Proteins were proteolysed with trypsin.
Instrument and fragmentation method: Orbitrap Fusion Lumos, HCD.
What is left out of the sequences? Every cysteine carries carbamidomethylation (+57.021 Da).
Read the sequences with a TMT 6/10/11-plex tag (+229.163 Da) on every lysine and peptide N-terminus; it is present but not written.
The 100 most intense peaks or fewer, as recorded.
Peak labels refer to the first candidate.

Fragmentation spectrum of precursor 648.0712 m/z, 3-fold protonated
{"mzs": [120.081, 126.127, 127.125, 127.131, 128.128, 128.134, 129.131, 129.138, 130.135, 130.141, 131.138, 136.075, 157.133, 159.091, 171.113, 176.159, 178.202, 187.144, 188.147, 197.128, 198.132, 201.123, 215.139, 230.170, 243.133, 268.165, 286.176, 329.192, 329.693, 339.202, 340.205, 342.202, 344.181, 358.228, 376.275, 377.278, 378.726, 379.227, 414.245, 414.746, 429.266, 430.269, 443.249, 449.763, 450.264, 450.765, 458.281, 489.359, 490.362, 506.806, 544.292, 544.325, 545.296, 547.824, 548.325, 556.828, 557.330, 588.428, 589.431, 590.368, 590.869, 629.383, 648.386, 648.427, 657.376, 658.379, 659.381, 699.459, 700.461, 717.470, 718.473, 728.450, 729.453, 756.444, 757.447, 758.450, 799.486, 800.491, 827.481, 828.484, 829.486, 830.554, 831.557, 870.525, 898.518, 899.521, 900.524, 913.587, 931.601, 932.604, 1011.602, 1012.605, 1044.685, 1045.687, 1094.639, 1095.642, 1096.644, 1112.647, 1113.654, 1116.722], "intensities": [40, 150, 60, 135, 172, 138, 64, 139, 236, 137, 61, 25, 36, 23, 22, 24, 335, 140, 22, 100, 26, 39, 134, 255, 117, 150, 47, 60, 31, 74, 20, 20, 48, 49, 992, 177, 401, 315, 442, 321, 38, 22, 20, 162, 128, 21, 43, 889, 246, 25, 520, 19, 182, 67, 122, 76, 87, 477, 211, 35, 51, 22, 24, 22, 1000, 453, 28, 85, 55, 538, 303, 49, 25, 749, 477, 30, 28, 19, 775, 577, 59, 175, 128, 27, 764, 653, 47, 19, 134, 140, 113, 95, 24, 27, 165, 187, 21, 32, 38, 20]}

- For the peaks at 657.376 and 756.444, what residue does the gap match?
  Taking the difference yields 99.068, in agreement with valine (V), residue mass 99.068.

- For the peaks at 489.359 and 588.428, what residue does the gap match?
  Observed difference: 99.069. Matching residue: valine (V). Residue mass: 99.068.

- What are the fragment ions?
  126.127 reporter, 127.125 reporter, 127.131 reporter, 128.128 reporter, 128.134 reporter, 129.131 reporter, 129.138 reporter, 130.135 reporter, 130.141 reporter, 131.138 reporter, 171.113 VA internal, 187.144 LT-CO internal, 188.147 LT-CO internal isotope, 197.128 LT-H2O internal, 198.132 LT-H2O internal isotope, 215.139 LT internal, 230.170 cleaved tag, 243.133 LE internal, 268.165 ALT-H2O internal, 286.176 ALT internal, 342.202 LEV internal, 344.181 TLE internal, 358.228 b1, 376.275 y1, 377.278 y1 isotope, 429.266 b2, 430.269 b2 isotope, 443.249 TLEV internal, 489.359 y2, 490.362 y2 isotope, 544.292 b3, 545.296 b3 isotope, 588.428 y3, 589.431 y3 isotope, 629.383 a4, 657.376 b4, 658.379 b4 isotope, 659.381 b4 2nd isotope, 699.459 y4-H2O, 700.461 y4-H2O isotope, 717.470 y4, 718.473 y4 isotope, 728.450 a5, 729.453 a5 isotope, 756.444 b5, 757.447 b5 isotope, 758.450 b5 2nd isotope, 799.486 a6, 800.491 a6 isotope, 827.481 b6, 828.484 b6 isotope, 829.486 b6 2nd isotope, 830.554 y5, 831.557 y5 isotope, 870.525 a7, 898.518 b7, 899.521 b7 isotope, 900.524 b7 2nd isotope, 913.587 y6-H2O, 931.601 y6, 932.604 y6 isotope, 1011.602 b8, 1012.605 b8 isotope, 1044.685 y7, 1045.687 y7 isotope, 1094.639 b9-H2O, 1095.642 b9-H2O isotope, 1096.644 b9-H2O 2nd isotope, 1112.647 b9, 1113.654 b9 isotope

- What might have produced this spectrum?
  QADIVAALTLEVLK, almost certain